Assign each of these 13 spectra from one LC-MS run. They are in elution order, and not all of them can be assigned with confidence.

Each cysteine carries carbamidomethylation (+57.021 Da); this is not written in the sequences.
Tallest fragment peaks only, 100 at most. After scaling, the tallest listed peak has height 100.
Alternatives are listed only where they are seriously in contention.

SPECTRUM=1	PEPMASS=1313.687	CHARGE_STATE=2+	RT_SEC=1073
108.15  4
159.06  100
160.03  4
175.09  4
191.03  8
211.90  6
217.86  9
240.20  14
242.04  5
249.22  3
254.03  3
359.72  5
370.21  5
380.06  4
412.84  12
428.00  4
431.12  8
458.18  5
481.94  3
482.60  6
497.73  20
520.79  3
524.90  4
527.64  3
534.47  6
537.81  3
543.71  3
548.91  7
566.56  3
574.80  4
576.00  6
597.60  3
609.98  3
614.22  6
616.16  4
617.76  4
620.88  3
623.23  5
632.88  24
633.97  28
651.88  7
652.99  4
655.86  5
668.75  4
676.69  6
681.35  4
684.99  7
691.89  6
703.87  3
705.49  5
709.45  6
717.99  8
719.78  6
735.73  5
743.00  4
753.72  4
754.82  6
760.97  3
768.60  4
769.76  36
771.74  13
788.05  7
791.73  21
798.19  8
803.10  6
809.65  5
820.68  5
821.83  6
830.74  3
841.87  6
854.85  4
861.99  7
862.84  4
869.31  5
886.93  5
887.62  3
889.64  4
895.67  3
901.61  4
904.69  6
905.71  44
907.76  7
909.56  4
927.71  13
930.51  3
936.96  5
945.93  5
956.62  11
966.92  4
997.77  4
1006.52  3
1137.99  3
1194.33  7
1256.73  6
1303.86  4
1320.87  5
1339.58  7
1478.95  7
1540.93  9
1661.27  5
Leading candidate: unknown

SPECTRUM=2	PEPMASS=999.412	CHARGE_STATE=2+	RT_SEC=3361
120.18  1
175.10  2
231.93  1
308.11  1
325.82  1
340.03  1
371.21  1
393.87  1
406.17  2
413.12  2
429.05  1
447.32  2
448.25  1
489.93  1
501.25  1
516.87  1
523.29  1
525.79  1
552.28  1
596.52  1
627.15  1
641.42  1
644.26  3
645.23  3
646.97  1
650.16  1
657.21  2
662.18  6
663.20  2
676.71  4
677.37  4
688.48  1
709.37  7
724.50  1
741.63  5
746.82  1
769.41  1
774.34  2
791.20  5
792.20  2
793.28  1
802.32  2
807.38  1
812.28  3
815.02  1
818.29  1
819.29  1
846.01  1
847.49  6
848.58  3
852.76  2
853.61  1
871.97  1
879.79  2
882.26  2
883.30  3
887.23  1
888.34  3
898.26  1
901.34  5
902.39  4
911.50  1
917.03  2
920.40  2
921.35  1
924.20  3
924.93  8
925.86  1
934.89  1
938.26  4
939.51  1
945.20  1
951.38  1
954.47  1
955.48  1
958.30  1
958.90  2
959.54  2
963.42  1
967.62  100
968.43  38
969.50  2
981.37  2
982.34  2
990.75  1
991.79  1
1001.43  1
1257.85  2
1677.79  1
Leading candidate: [Gln->pyro-Glu]-QEFEERM[Oxidation]EEESQSQGR, probability 90%
Formula: C79H120N24O35S | Matched intensity: 11% | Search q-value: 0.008
Identified fragments: 447.32 [y4], 644.26 [y6-H2O], 645.23 [y6-NH3], 662.18 [y6], 663.20 [y6 iso1], 676.71 [y11(2+)], 741.63 [y12(2+)], 791.20 [y7], 792.20 [y7 iso1], 879.79 [y14(2+)], 920.40 [y8]

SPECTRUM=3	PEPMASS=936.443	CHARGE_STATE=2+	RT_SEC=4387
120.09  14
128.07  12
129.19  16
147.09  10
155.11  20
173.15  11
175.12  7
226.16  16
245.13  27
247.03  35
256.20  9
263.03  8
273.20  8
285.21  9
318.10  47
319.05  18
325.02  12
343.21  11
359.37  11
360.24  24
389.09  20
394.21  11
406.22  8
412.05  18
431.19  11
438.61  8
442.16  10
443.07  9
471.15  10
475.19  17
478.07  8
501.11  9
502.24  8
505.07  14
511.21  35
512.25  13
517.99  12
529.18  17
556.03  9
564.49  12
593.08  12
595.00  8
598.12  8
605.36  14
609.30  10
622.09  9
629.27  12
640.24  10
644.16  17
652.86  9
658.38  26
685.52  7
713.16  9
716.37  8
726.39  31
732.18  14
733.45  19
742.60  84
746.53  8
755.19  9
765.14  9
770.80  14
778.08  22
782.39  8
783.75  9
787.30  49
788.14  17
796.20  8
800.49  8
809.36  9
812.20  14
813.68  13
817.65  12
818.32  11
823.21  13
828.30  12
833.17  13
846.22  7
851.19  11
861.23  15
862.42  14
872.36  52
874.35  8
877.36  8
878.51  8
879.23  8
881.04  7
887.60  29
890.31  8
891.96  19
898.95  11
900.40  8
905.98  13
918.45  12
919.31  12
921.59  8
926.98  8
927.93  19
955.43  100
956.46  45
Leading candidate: DMAAPGTSSVPAPTAGNAEK, probability 95%
Formula: C77H126N22O30S | Matched intensity: 29% | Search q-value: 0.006
Identified fragments: 147.09 [y1], 247.03 [b2], 318.10 [b3], 389.09 [b4], 478.07 [y10(2+)], 644.16 [b7], 713.16 [b8-H2O], 742.60 [y16(2+)], 787.30 [y8], 788.14 [y8 iso1], 818.32 [b9], 955.43 [y10], 956.46 [y10 iso1]

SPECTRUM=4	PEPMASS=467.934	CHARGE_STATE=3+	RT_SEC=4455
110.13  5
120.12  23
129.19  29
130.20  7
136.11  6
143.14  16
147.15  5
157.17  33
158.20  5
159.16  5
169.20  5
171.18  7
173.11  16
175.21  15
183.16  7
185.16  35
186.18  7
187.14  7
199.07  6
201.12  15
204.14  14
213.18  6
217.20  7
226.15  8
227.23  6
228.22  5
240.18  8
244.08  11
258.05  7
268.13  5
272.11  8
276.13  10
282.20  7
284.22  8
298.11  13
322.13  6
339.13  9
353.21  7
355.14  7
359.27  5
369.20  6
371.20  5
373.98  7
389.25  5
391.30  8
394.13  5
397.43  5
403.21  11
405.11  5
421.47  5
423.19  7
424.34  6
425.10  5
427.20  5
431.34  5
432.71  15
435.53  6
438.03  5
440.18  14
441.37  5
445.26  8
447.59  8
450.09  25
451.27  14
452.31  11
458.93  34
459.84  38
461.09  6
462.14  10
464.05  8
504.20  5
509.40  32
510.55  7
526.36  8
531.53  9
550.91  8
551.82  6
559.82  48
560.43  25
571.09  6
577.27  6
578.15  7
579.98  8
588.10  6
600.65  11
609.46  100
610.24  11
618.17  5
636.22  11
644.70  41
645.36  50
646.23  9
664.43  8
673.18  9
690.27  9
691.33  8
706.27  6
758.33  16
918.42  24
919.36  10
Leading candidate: LAVTVCINKIDR, probability 98%
Formula: C60H108N18O18S | Matched intensity: 41% | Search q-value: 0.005
Identified fragments: 157.17 [a2 or y1-H2O], 175.21 [y1], 185.16 [b2], 272.11 [y2-H2O], 284.22 [b3], 403.21 [y3], 459.84 [y7(2+)], 462.14 [prec-H2O(3+)], 509.40 [y8(2+)], 531.53 [y4], 559.82 [y9(2+)], 609.46 [y10(2+)], 644.70 [y11(2+)], 645.36 [y5], 646.23 [y5 iso1], 758.33 [y6], 918.42 [y7], 919.36 [y7 iso1]

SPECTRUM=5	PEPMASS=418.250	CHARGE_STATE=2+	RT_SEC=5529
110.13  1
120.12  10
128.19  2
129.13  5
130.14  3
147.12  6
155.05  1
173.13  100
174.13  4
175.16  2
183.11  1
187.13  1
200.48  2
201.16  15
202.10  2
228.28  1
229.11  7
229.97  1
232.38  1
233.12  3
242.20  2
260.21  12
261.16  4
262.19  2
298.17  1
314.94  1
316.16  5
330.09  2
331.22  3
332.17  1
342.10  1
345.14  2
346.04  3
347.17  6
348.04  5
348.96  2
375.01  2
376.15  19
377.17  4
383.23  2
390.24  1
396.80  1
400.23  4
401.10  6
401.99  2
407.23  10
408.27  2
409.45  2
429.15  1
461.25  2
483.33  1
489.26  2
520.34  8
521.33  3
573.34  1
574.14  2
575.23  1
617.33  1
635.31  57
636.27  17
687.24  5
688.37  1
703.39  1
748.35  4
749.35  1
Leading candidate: SLDIFIK, probability 80% / SLDLFIK, probability 10%
Identified fragments under the best match: 120.12 [imm(F)], 129.13 [y1-H2O], 147.12 [y1], 173.13 [a2], 201.16 [b2], 242.20 [y2-H2O], 260.21 [y2], 316.16 [b3], 407.23 [y3], 408.27 [y3 iso1], 520.34 [y4], 521.33 [y4 iso1], 635.31 [y5], 636.27 [y5 iso1]

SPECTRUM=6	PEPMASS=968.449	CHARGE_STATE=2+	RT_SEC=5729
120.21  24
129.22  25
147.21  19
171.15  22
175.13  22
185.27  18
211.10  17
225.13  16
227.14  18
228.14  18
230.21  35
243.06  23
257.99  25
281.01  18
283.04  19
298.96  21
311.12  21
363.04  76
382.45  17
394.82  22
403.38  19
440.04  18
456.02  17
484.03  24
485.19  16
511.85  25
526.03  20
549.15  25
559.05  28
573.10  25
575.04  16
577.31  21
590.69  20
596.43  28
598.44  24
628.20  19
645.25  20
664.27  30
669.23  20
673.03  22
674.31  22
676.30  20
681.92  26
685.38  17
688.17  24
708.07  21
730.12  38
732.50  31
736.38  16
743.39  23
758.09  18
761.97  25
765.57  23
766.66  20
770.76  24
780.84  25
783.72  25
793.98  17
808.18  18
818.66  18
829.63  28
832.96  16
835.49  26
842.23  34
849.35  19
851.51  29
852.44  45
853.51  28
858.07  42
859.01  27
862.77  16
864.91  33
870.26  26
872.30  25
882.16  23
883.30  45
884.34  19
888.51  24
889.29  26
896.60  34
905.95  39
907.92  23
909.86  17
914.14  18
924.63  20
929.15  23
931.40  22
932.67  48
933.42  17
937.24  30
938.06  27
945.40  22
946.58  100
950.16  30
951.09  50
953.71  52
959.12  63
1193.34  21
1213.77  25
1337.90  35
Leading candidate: not identified

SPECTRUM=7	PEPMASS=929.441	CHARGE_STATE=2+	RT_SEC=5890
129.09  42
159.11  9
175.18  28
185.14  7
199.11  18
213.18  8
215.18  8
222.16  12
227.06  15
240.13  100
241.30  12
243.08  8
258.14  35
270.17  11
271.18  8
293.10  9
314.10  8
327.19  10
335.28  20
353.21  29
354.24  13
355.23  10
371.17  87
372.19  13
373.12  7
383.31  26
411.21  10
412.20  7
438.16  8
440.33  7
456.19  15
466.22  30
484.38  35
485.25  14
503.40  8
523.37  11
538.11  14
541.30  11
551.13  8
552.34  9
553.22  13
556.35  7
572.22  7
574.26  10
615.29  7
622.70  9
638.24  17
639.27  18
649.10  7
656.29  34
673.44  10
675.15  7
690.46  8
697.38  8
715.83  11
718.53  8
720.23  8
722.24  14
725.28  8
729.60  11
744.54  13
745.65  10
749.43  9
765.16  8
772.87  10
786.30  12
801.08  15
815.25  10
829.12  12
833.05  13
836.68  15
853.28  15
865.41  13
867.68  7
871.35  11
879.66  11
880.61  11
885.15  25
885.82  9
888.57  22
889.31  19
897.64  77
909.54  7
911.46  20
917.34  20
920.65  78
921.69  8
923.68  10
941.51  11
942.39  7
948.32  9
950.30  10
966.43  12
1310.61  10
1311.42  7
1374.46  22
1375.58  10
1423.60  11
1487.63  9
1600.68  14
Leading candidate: EKLLGDGDLMM[Oxidation]TSFER, probability 85% / EKLLGDGDLM[Oxidation]MTSFER, probability 10%
Formula: C78H128N20O28S2 | Matched intensity: 44% | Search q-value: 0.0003
Identified fragments under the best match: 175.18 [y1], 240.13 [b2-H2O], 258.14 [b2], 353.21 [b3-H2O], 371.17 [b3], 372.19 [b3 iso1], 456.19 [a4], 466.22 [b4-H2O], 484.38 [b4], 485.25 [b4 iso1], 523.37 [b5-H2O], 538.11 [y4], 541.30 [b5], 638.24 [b6-H2O], 639.27 [y5 or b6-NH3], 656.29 [b6], 744.54 [y13(2+)], 786.30 [y6], 801.08 [y14(2+)], 917.34 [y7], 920.65 [prec-H2O(2+)], 941.51 [b9], 942.39 [b9 iso1], 1374.46 [y12], 1375.58 [y12 iso1], 1487.63 [y13], 1600.68 [y14]

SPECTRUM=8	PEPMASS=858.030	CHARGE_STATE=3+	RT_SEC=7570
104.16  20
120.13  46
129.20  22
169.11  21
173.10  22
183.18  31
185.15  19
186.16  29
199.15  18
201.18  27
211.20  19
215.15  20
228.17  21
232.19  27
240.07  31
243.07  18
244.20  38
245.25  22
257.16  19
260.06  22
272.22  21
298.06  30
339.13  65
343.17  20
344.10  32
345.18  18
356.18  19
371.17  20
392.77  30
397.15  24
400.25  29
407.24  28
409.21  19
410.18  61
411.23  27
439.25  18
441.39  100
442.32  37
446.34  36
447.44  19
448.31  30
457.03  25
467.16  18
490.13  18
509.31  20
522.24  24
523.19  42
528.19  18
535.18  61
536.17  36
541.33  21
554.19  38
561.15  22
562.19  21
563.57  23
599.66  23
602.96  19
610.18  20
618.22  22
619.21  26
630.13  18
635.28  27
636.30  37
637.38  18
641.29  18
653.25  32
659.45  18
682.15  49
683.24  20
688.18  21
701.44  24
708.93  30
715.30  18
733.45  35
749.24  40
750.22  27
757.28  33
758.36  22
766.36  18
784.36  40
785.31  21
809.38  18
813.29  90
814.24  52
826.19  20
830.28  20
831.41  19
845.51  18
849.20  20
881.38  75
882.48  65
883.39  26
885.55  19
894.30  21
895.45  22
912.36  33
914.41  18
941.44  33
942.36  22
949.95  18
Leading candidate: GTSLMEDDEEPIVEDVMM[Oxidation]SSEGR, probability 85%
Formula: C102H166N26O45S3 | Matched intensity: 19% | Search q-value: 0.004
Identified fragments: 104.16 [imm(M)], 232.19 [y2], 448.31 [y4], 490.13 [b5], 535.18 [y5], 602.96 [b11(2+)], 619.21 [b6], 659.45 [b12(2+)], 682.15 [y6], 683.24 [y6 iso1], 708.93 [b13(2+)], 733.45 [y13(2+)], 813.29 [y7], 814.24 [y7 iso1], 849.20 [b8], 912.36 [y8]

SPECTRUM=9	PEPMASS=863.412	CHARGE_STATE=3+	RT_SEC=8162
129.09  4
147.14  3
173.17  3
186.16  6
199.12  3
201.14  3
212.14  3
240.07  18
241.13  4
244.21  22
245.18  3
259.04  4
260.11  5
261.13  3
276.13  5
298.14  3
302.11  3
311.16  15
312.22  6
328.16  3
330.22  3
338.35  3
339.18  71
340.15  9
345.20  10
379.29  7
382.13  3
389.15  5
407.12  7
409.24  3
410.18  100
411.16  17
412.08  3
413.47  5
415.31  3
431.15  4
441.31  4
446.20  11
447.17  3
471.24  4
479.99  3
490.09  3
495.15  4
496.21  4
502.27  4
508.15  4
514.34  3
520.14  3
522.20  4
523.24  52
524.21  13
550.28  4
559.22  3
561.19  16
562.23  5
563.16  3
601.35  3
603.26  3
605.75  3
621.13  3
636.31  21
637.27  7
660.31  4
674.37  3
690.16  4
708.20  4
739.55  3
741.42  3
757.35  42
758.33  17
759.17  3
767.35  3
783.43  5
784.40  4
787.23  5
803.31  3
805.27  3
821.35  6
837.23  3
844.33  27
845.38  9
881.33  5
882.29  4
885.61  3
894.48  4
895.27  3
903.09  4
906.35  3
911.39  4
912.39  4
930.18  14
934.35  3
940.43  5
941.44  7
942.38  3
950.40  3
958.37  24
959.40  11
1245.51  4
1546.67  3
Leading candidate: [Gln->pyro-Glu]-QQVALLM[Oxidation]QMTAEESANSPVDTTPK, probability 65% / [Gln->pyro-Glu]-QQVALLMQM[Oxidation]TAEESANSPVDTTPK, probability 35%
Identified fragments under the best match: 129.09 [y1-H2O], 147.14 [y1], 212.14 [a2], 240.07 [b2], 244.21 [y2], 311.16 [a3], 328.16 [y3-NH3], 339.18 [b3], 345.20 [y3], 410.18 [b4], 411.16 [b4 iso1], 446.20 [y4], 447.17 [y4 iso1], 523.24 [b5], 524.21 [b5 iso1], 561.19 [y5], 562.23 [y5 iso1], 636.31 [b6], 637.27 [b6 iso1], 660.31 [y6], 757.35 [y7], 758.33 [y7 iso1], 783.43 [b7], 844.33 [y8], 845.38 [y8 iso1], 911.39 [b8], 940.43 [y9-H2O], 941.44 [y9-NH3], 942.38 [y9-NH3 iso1], 958.37 [y9], 959.40 [y9 iso1], 1245.51 [y12], 1546.67 [y15]

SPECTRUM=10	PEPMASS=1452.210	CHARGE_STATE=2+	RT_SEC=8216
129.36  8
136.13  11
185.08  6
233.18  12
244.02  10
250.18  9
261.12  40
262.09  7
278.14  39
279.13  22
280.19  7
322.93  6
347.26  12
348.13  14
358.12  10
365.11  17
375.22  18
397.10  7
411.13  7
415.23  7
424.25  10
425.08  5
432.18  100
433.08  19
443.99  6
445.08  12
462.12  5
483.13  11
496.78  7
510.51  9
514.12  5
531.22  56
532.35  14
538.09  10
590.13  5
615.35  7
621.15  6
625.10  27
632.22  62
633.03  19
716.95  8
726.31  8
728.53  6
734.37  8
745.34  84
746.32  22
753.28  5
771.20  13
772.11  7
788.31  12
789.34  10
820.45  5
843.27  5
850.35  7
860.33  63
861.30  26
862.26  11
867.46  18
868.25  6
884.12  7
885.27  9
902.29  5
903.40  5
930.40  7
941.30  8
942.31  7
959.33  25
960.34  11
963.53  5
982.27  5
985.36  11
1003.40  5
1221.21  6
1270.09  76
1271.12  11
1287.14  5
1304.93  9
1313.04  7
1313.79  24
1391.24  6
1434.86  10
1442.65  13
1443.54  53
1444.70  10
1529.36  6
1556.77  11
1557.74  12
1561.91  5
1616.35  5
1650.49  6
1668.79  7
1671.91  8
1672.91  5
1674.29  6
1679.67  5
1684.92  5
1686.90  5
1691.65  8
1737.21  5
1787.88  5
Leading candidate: no confident match

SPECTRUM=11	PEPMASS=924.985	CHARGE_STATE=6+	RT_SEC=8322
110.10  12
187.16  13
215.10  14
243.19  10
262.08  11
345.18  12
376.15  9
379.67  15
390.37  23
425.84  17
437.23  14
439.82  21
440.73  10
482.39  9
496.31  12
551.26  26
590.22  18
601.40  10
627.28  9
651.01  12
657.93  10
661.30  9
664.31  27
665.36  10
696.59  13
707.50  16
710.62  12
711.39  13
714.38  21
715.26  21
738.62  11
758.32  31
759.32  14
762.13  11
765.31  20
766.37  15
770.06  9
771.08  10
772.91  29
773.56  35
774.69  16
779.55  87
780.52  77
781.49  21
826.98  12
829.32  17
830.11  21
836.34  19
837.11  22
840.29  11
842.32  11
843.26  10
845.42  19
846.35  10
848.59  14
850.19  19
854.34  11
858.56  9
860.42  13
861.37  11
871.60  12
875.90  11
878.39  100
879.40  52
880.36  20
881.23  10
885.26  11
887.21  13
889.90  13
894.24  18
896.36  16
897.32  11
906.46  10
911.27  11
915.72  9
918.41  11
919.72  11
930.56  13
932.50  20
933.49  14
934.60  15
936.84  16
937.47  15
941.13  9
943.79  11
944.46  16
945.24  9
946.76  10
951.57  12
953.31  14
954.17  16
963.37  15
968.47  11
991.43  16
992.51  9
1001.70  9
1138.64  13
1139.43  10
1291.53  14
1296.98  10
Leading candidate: no peptide assigned

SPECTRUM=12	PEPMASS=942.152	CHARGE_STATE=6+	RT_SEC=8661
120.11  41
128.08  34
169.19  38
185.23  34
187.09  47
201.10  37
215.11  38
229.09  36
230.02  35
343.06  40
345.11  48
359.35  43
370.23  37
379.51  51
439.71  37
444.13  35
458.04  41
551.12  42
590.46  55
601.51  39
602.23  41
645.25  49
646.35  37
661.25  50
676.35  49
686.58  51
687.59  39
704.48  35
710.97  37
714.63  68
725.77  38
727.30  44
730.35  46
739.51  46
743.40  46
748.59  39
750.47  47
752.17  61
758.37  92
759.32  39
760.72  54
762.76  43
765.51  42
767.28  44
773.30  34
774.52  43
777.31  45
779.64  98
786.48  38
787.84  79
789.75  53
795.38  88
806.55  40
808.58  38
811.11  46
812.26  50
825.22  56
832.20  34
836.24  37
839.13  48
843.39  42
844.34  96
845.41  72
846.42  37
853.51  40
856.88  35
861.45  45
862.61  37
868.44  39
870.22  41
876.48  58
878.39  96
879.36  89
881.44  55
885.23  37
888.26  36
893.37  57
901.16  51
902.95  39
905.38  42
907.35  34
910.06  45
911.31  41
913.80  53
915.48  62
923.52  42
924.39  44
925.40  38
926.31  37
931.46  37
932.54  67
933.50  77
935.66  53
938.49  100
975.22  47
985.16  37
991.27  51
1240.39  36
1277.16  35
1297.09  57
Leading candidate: no reliable match

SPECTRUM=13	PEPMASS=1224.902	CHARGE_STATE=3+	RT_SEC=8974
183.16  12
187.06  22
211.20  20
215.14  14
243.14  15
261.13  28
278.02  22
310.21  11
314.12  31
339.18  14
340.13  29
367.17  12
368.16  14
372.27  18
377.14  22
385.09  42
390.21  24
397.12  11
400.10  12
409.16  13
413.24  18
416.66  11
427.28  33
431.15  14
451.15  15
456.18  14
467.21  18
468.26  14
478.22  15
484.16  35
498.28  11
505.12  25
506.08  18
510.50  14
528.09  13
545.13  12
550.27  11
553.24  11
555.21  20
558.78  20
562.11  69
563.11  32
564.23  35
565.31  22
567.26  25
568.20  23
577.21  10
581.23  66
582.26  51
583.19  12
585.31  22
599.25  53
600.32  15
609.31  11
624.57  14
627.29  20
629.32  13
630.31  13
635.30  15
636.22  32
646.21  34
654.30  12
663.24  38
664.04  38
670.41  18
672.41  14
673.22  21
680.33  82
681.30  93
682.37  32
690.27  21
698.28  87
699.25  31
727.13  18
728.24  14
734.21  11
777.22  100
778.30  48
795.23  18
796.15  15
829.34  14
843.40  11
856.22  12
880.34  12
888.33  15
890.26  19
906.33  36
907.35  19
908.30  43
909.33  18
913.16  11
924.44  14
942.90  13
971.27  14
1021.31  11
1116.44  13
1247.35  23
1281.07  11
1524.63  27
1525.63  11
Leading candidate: TIANQAVPFSACTMLLDSEVYNMPLESQGDENK, probability 99%
Formula: C156H246N40O56S3 | Matched intensity: 41% | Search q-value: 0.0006
Identified fragments: 187.06 [a2], 215.14 [b2], 261.13 [y2], 390.21 [y3], 400.10 [b4], 505.12 [y4], 545.13 [y5-NH3], 558.78 [y10(2+)], 562.11 [y5], 563.11 [y5 iso1], 581.23 [b6-H2O], 599.25 [b6], 600.32 [b6 iso1], 673.22 [y6-NH3], 680.33 [b7-H2O], 690.27 [y6], 698.28 [b7], 699.25 [b7 iso1], 777.22 [y7], 778.30 [y7 iso1], 888.33 [y8-H2O], 906.33 [y8], 907.35 [y8 iso1], 908.30 [b17-H2O(2+)], 924.44 [b9-H2O], 1116.44 [y10], 1247.35 [y11], 1524.63 [y13], 1525.63 [y13 iso1]

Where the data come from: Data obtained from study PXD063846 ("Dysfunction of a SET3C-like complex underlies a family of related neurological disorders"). The sample was obtained from Mus musculus. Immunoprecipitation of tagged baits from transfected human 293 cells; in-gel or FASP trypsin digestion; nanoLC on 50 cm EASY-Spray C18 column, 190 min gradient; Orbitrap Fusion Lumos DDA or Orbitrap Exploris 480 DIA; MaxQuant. Experimental condition: material: cells; treatment: bait: wild-type EGFP-ANKRD11. The enzyme used for digestion was trypsin. The spectra were recorded with HCD fragmentation. Fragment masses are of low resolution, good to about 0.5 m/z.